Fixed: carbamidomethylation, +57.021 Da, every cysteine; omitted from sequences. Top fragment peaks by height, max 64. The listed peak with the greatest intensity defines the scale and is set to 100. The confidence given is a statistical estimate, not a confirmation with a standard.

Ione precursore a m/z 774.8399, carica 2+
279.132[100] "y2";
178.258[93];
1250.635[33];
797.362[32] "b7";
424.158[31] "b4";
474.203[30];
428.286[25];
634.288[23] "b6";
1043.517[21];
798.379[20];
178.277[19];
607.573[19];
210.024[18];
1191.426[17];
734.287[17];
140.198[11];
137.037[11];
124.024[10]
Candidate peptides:
* [+43.0058]-DAGHPLYPFNDPY (confidence 35%)
Observed mass: 1547.665 Da

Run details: The sample was prepared from Mus musculus. The sample: material: liver; time: adult; extract: 80S ribosome (monosome) proteins. Protease: trypsin. Fragmentation was carried out by HCD, with Orbitrap Fusion Lumos as the instrument.